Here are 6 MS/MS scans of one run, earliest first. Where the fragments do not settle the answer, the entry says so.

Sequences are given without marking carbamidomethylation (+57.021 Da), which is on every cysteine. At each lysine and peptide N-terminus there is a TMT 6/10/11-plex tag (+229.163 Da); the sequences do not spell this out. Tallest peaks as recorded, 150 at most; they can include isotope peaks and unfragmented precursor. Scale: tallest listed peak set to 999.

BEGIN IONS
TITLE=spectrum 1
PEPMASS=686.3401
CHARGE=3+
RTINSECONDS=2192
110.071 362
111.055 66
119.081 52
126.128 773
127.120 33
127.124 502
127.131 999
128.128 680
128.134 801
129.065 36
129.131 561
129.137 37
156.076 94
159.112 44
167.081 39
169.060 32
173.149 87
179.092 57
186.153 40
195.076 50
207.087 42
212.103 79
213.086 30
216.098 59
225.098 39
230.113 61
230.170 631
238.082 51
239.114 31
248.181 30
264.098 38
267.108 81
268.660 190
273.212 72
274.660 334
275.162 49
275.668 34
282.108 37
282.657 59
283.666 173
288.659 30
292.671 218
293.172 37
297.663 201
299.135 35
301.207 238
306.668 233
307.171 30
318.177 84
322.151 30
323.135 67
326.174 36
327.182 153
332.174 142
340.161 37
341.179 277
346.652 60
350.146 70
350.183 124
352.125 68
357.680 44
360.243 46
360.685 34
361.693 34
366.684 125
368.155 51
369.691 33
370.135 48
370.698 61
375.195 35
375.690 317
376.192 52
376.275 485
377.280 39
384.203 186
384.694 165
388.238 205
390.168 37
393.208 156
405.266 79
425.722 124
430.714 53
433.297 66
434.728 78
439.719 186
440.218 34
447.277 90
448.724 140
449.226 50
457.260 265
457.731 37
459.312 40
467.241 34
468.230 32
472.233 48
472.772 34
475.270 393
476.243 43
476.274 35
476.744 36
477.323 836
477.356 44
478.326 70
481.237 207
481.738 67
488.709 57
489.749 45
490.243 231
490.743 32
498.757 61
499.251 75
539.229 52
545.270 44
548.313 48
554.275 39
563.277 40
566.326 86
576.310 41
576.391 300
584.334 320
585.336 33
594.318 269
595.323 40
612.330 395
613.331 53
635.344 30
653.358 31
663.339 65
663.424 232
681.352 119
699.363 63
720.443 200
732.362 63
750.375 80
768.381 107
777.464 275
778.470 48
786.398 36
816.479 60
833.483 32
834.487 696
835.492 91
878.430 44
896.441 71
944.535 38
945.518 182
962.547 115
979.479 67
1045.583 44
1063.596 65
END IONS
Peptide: ASSHSS(+79.97)QTQGGGSVTK
How sure: probable
Next best: ASSHS(+79.97)SQTQGGGSVTK (outside chance)
The peaks do not settle the modification site.
Precursor error: -0.4 ppm; Backbone bonds with an ion: 14 of 15; Source protein: Prelamin-A/C (LMNA, P02545); Taxon: Homo sapiens
Matched peaks for the leading candidate: 110.071 (imm H); 126.128 (reporter ion); 127.120 (reporter ion); 127.124 (reporter ion); 127.131 (reporter ion); 128.128 (reporter ion); 128.134 (reporter ion); 129.131 (reporter ion); 129.137 (reporter ion); 207.087 (internal-SH-H2O); 212.103 (internal-QT-H2O); 225.098 (internal-SH); 230.113 (internal-QT); 230.170 (whole tag); 273.212 (a1); 297.663 (b4-H2O 2+); 301.207 (b1); 306.668 (b4 2+); 307.171 (b4 2+ M+1); 341.179 (b5-H2O 2+); 350.183 (b5 2+); 360.243 (a2); 376.275 (y1); 377.280 (y1 M+1); 384.694 (b6-H3PO4 2+); 388.238 (b2); 447.277 (a3); 448.724 (b7-H3PO4 2+); 449.226 (b7-H3PO4 2+ M+1); 457.260 (b3-H2O); 459.312 (y2-H2O); 472.772 (y8-H2O 2+); 475.270 (b3); 476.274 (b3 M+1); 477.323 (y2); 478.326 (y2 M+1); 488.709 (b7-H2O 2+); 499.251 (b8-H3PO4 2+); 539.229 (b8-H2O 2+); 563.277 (b9-H3PO4 2+); 576.391 (y3); 584.334 (a4); 585.336 (a4 M+1); 594.318 (b4-H2O); 595.323 (b4-H2O M+1); 612.330 (b4); 613.331 (b4 M+1); 663.424 (y4); 681.352 (b5-H2O); 699.363 (b5); 720.443 (y5); 768.381 (b6-H3PO4); 777.464 (y6); 778.470 (y6 M+1); 786.398 (y14-H3PO4 2+); 816.479 (y7-H2O); 834.487 (y7); 835.492 (y7 M+1); 896.441 (b7-H3PO4); 944.535 (y8-H2O); 945.518 (y8-NH3); 962.547 (y8); 1045.583 (y9-H2O); 1063.596 (y9)

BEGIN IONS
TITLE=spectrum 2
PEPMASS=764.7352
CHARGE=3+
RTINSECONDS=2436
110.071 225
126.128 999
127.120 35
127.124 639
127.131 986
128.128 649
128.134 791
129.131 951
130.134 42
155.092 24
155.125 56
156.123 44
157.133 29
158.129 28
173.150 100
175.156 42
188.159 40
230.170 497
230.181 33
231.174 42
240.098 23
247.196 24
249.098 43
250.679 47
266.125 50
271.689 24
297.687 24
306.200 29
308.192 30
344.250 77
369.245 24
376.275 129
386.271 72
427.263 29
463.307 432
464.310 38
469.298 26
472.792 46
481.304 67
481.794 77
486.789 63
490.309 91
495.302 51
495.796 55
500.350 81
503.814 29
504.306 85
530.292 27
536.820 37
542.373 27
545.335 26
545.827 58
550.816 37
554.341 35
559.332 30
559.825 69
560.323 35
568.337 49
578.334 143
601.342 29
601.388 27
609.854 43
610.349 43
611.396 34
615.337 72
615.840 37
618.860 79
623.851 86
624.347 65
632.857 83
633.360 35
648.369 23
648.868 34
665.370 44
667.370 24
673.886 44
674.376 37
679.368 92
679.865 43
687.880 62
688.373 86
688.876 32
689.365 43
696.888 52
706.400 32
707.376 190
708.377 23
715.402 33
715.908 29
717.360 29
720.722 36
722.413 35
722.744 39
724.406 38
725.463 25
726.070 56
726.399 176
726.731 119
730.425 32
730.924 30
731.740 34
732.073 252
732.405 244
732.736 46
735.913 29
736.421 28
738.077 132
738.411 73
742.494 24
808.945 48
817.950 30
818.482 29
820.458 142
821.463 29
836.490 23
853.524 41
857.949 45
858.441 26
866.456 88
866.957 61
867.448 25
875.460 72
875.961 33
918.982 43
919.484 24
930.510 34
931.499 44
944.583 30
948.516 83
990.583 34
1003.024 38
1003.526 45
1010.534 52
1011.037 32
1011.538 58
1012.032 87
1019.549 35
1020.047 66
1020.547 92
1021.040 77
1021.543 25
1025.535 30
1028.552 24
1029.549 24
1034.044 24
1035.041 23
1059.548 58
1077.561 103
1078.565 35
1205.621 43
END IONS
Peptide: RRS(+79.97)LQHQEQLEDSK
How sure: secure
Precursor error: +2.1 ppm; Backbone bonds with an ion: 10 of 13; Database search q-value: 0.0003; Source protein: Protein PIMREG (PIMREG, Q9BSJ6); Taxon: Homo sapiens
Matched peaks: 110.071 (imm H); 126.128 (reporter ion); 127.120 (reporter ion); 127.124 (reporter ion); 127.131 (reporter ion); 128.128 (reporter ion); 128.134 (reporter ion); 129.131 (reporter ion); 130.134 (reporter ion); 230.170 (whole tag); 231.174 (whole tag M+1); 271.689 (b2 2+); 306.200 (b3-H3PO4 2+); 376.275 (y1); 386.271 (b1); 463.307 (y2); 464.310 (y2 M+1); 495.302 (b6-H3PO4 2+); 542.373 (b2); 559.332 (b7-H3PO4 2+); 560.323 (y3-H2O); 578.334 (y3); 611.396 (b3-H3PO4); 623.851 (b8-H3PO4 2+); 687.880 (b9-H3PO4 2+); 689.365 (y4-H2O); 707.376 (y4); 708.377 (y4 M+1); 732.073 (p-H3PO4 3+); 732.405 (p-H3PO4 3+ M+1); 732.736 (p-H3PO4 3+ M+2); 808.945 (b11-H3PO4 2+); 820.458 (y5); 821.463 (y5 M+1); 866.456 (b12-H3PO4 2+); 866.957 (b12-H3PO4 2+ M+1); 930.510 (y6-H2O); 931.499 (y6-NH3); 948.516 (y6); 1059.548 (y7-H2O); 1077.561 (y7); 1078.565 (y7 M+1); 1205.621 (y8)

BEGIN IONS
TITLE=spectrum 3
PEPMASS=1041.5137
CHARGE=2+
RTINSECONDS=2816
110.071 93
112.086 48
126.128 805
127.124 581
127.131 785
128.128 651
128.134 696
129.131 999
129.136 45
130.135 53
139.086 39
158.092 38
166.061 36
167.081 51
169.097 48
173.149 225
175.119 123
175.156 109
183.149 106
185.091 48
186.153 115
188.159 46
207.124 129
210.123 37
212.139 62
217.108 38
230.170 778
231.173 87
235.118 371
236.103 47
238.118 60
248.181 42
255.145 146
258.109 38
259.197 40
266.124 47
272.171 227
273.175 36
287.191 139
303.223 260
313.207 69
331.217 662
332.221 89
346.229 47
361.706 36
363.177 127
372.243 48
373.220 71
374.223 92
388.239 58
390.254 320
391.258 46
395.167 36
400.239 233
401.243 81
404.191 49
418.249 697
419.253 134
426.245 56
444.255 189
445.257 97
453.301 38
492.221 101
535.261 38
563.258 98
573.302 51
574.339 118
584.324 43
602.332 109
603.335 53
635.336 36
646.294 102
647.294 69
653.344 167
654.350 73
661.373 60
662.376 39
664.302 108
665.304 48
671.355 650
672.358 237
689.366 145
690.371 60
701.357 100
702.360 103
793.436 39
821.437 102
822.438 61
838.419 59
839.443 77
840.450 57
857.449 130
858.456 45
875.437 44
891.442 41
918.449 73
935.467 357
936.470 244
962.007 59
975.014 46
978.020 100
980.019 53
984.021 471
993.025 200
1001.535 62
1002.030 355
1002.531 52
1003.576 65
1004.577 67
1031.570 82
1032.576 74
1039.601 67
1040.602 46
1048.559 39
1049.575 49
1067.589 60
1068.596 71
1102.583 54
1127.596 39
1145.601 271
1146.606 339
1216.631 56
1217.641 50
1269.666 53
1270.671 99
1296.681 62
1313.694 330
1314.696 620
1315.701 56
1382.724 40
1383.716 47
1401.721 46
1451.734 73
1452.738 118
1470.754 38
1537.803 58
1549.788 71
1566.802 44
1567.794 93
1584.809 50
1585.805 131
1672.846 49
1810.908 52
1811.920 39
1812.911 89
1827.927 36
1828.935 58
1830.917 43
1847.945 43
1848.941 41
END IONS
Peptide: TSPSS(+79.97)PAPLPHQEATPR
How sure: secure
Precursor error: -0.8 ppm; Backbone bonds with an ion: 15 of 16; Source protein: Anion exchange protein 2 (SLC4A2, P04920); Taxon: Homo sapiens
Matched peaks: 110.071 (imm H); 112.086 (imm R-NH3); 126.128 (reporter ion); 127.124 (reporter ion); 127.131 (reporter ion); 128.128 (reporter ion); 128.134 (reporter ion); 129.131 (reporter ion); 129.136 (reporter ion); 130.135 (reporter ion); 158.092 (y1-NH3); 175.119 (y1); 230.170 (whole tag); 231.173 (whole tag M+1); 255.145 (y2-NH3); 272.171 (y2); 273.175 (y2 M+1); 303.223 (a1); 331.217 (b1); 332.221 (b1 M+1); 363.177 (internal-PHQ); 373.220 (y3); 390.254 (a2); 391.258 (a2 M+1); 395.167 (internal-HQE); 400.239 (b2-H2O); 401.243 (b2-H2O M+1); 418.249 (b2); 419.253 (b2 M+1); 426.245 (y4-H2O); 444.255 (y4); 445.257 (internal-PLPH); 492.221 (internal-PHQE); 563.258 (internal-PHQEA); 573.302 (y5); 574.339 (a4); 584.324 (b4-H2O); 602.332 (b4); 603.335 (b4 M+1); 664.302 (internal-PHQEAT); 665.304 (internal-PHQEAT M+1); 671.355 (b5-H3PO4); 672.358 (b5-H3PO4 M+1); 701.357 (y6); 702.360 (internal-PLPHQE); 838.419 (y7); 839.443 (b7-H3PO4); 840.450 (b7-H3PO4 M+1); 918.449 (y8-NH3); 935.467 (y8); 936.470 (y8 M+1); 1048.559 (y9); 1049.575 (b9-H3PO4); 1127.596 (y10-H2O); 1145.601 (y10); 1146.606 (y10 M+1); 1216.631 (y11); 1217.641 (y11 M+1); 1313.694 (y12); 1382.724 (y13-H3PO4); 1383.716 (y13-H3PO4 M+1); 1566.802 (y15-H3PO4)

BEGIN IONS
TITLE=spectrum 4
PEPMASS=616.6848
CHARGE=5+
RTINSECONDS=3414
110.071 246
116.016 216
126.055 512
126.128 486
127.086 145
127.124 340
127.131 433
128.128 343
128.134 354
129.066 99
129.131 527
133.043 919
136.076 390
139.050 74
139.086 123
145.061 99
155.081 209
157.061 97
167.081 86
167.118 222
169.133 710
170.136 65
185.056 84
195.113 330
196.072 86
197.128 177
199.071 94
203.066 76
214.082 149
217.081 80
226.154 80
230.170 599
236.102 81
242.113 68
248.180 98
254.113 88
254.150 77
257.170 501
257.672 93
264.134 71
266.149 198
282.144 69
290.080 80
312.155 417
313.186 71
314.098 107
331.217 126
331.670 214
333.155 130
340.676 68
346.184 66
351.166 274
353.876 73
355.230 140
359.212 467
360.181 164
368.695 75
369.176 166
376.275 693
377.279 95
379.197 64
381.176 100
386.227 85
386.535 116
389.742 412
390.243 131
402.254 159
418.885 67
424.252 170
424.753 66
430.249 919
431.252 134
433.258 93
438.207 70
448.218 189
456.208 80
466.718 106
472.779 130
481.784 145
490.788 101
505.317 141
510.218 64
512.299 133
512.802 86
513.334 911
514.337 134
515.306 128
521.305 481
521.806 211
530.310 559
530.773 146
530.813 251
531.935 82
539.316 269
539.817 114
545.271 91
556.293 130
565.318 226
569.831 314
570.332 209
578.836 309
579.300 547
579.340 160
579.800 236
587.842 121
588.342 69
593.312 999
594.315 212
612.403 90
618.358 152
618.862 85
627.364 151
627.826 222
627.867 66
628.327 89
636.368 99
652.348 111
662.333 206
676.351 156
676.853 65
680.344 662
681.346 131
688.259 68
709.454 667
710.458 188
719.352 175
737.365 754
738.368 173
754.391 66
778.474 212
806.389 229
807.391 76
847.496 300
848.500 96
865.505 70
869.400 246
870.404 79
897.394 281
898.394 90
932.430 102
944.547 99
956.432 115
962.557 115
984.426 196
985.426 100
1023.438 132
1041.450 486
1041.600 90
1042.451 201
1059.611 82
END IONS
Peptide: EAYSGCSGPVDSECPPPPSS(+79.97)PVHK
How sure: secure
Precursor error: +0.2 ppm; Backbone bonds with an ion: 16 of 23; Source protein: Actin filament-associated protein 1 (AFAP1, Q8N556); Taxon: Homo sapiens
Matched peaks: 110.071 (imm H); 126.128 (reporter ion); 127.086 (internal-GP-CO); 127.124 (reporter ion); 127.131 (reporter ion); 128.128 (reporter ion); 128.134 (reporter ion); 129.131 (reporter ion); 133.043 (imm C(cam)); 136.076 (imm Y); 145.061 (internal-SG); 155.081 (internal-GP); 167.118 (internal-PP-CO); 169.133 (internal-PV-CO); 170.136 (internal-PV-CO M+1); 185.056 (internal-DS-H2O); 195.113 (internal-PP); 197.128 (internal-PV); 199.071 (internal-SE-H2O); 203.066 (internal-DS); 217.081 (internal-SE); 230.170 (whole tag); 242.113 (internal-SGP); 254.150 (internal-GPV); 257.170 (y2 2+); 257.672 (y2 2+ M+1); 264.134 (internal-PPS-H2O); 282.144 (internal-PPS); 290.080 (internal-EC); 312.155 (internal-PVD); 331.217 (a1); 355.230 (y4 2+); 359.212 (b1); 369.176 (internal-GPVD); 376.275 (y1); 377.279 (y1 M+1); 379.197 (internal-PPPS); 386.535 (y8 3+); 389.742 (y5-H3PO4 2+); 390.243 (y5-H3PO4 2+ M+1); 402.254 (a2); 418.885 (y9 3+); 430.249 (b2); 431.252 (b2 M+1); 433.258 (y6-H3PO4 2+); 481.784 (y7-H3PO4 2+); 513.334 (y2); 514.337 (y2 M+1); 530.310 (y8-H3PO4 2+); 530.773 (y7 2+); 530.813 (y8-H3PO4 2+ M+1); 565.318 (a3); 578.836 (y9-H3PO4 2+); 579.300 (y8 2+); 579.340 (y9-H3PO4 2+ M+1); 579.800 (y8 2+ M+1); 593.312 (b3); 594.315 (b3 M+1); 612.403 (y3); 627.364 (y10-H3PO4 2+); 627.826 (y9 2+); 627.867 (y10-H3PO4 2+ M+1); 628.327 (y9 2+ M+1); 652.348 (a4); 662.333 (b4-H2O); 676.351 (y10 2+); 676.853 (y10 2+ M+1); 680.344 (b4); 681.346 (b4 M+1); 688.259 (internal-PVDSEC); 709.454 (y4); 710.458 (y4 M+1); 719.352 (b5-H2O); 737.365 (b5); 738.368 (b5 M+1); 778.474 (y5-H3PO4); 865.505 (y6-H3PO4); 869.400 (a6); 870.404 (a6 M+1); 897.394 (b6); 898.394 (b6 M+1); 956.432 (a7); 962.557 (y7-H3PO4); 984.426 (b7); 985.426 (b7 M+1); 1023.438 (b8-H2O); 1041.450 (b8); 1042.451 (b8 M+1); 1059.611 (y8-H3PO4)

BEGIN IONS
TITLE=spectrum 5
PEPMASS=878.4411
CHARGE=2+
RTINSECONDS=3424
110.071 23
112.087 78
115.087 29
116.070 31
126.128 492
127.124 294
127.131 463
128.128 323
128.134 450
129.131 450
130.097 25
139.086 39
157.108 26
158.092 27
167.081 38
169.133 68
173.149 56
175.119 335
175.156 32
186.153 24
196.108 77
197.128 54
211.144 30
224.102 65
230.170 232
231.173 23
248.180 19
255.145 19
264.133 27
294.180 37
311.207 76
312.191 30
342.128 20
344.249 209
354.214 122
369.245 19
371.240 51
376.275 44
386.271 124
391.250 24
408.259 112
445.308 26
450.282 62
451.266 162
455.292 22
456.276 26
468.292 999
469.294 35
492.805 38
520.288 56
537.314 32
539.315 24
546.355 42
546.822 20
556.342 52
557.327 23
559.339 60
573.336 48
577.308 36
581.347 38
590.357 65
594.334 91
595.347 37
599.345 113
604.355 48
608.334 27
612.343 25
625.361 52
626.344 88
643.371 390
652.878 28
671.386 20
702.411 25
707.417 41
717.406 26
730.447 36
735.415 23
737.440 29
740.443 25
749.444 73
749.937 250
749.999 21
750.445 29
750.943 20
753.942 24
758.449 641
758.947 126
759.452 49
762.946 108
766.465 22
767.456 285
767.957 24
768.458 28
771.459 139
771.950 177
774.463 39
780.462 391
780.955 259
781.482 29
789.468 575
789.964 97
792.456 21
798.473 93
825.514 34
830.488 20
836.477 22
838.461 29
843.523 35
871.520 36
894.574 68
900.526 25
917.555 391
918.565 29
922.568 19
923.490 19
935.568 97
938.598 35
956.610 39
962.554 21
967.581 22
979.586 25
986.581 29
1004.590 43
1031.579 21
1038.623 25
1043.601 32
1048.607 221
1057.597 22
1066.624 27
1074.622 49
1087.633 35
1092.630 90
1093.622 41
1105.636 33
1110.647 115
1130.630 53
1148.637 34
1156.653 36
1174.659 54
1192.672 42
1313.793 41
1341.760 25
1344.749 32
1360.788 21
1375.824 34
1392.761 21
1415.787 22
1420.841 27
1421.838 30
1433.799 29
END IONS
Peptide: RS(+79.97)TSPIIGS(+79.97)PPVR
How sure: uncertain
Next best: RST(+79.97)SPIIGS(+79.97)PPVR (outside chance); RSTS(+79.97)PIIGS(+79.97)PPVR (outside chance)
The peaks do not settle the modification site.
Source protein: Protein PAT1 homolog 1 (PATL1, Q86TB9); Taxon: Homo sapiens
Matched peaks for the leading candidate: 112.087 (imm R-NH3); 126.128 (reporter ion); 127.124 (reporter ion); 127.131 (reporter ion); 128.128 (reporter ion); 128.134 (reporter ion); 129.131 (reporter ion); 157.108 (y1-H2O); 158.092 (y1-NH3); 175.119 (y1); 230.170 (whole tag); 231.173 (whole tag M+1); 294.180 (internal-PPV); 354.214 (y3-NH3); 371.240 (y3); 386.271 (b1); 450.282 (y4-H2O); 451.266 (y4-NH3); 455.292 (b2-H3PO4); 468.292 (y4); 469.294 (y4 M+1); 537.314 (y5-H3PO4); 556.342 (b3-H3PO4); 594.334 (y6-H3PO4); 643.371 (b4-H3PO4); 707.417 (y7-H3PO4); 917.555 (y9-H3PO4); 918.565 (y9-H3PO4 M+1); 1004.590 (y10-H3PO4); 1105.636 (y11-H3PO4)

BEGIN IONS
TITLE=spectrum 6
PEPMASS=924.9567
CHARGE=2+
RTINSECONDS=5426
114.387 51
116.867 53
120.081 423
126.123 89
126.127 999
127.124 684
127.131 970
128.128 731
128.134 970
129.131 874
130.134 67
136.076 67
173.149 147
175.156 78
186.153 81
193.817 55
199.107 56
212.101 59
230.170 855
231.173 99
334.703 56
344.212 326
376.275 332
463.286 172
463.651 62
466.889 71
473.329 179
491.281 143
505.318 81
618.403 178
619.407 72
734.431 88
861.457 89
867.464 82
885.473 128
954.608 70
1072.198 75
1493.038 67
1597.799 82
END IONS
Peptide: NFSS(+79.97)EIEDLEK
How sure: uncertain
Next best: NFS(+79.97)SEIEDLEK (uncertain)
The peaks do not settle the modification site.
Source protein: Mesoderm induction early response protein 3 (MIER3, Q7Z3K6); Taxon: Homo sapiens
Matched peaks for the leading candidate: 120.081 (imm F); 126.123 (reporter ion); 126.127 (reporter ion); 127.124 (reporter ion); 127.131 (reporter ion); 128.128 (reporter ion); 128.134 (reporter ion); 129.131 (reporter ion); 130.134 (reporter ion); 230.170 (whole tag); 231.173 (whole tag M+1); 344.212 (b1); 376.275 (y1); 463.286 (a2); 491.281 (b2); 505.318 (y2); 618.403 (y3); 619.407 (y3 M+1)

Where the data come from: The sample originates from Homo sapiens. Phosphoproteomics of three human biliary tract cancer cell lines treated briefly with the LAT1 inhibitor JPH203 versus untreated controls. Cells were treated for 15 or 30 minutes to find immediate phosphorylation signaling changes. Tryptic phosphopeptides enriched by Fe(III)-IMAC, TMT 10-plex labeled, mixed, high pH C18 fractionated; nano LC-MS/MS on Q Exactive, MS2-based TMT quantitation. The sample: material: biliary tract cancer cells; strain: KKU-100; time: 15 min; extract: Fe(III)-IMAC phosphopeptide enrichment. Proteins were digested with trypsin. The instrument used was Q Exactive.